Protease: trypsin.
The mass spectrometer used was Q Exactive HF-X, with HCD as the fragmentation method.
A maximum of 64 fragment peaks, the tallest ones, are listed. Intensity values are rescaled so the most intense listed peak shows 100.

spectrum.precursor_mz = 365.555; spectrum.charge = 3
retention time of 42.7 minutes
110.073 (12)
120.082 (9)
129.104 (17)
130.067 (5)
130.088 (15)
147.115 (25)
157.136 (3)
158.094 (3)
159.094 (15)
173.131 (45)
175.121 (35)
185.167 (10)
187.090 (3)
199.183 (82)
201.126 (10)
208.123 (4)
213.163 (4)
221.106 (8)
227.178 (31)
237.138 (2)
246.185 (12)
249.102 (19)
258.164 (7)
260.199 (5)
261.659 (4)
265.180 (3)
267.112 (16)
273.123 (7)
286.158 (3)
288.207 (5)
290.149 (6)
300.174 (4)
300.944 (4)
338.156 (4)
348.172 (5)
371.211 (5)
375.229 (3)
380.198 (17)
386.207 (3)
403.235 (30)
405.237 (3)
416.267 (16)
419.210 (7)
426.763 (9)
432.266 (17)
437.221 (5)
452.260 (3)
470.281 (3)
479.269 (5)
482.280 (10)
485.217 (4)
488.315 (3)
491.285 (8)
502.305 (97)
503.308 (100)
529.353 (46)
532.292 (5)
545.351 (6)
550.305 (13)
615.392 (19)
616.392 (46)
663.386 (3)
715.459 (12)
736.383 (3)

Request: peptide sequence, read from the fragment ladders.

Precursor m/z 365.555 at 3+ works out to 1093.643 Da neutral mass.

Take water plus a proton (19.018) as the start and read the y series from the C-terminus:
y1 147.115: +128.097 = K
y2 246.185: +99.070 = V
y3 432.266: +186.081 = W
y4 545.351: +113.085 = L/I
y5 616.392: +71.041 = A
y6 715.459: +99.067 = V
Beyond the last y ion, up to the whole peptide (MH+): 379.19 = a stretch that the mass alone does not identify

The b series is read from the N-terminus and starts from a proton (1.007):
b? 380.198: +379.191 = a stretch that the mass alone does not identify
b? 479.269: +99.071 = V
b? 550.305: +71.036 = A
b? 663.386: +113.081 = L/I
From the last b ion to the whole peptide (MH+ - H2O): 413.25 = a stretch that the mass alone does not identify

Sequence with mass gaps: <379.191>VALWVK. Each L may be isoleucine.

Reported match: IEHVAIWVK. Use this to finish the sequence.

The gap of 379.191 is IEH, calculated 379.186.
Its calculated mass is 1093.628 Da, and the precursor gives 1093.643.

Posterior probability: 0.99
Assignments: imm H 110.073, y(1)-H2O 129.104, y(1)-NH3 130.088, y(1) 147.115, imm W 159.094, y(3)-NH3++ 208.123, y(2) 246.185, int AIW 371.211, b(3) 380.198, y(7)++ 426.763, y(3) 432.266, int EHVA 437.221, int VAIW 470.281, b(4) 479.269, y(8)-H2O++ 482.280, y(8)++ 491.285, b(5)-H2O 532.292, y(4) 545.351, b(5) 550.305, y(5) 616.392, b(6) 663.386, y(6) 715.459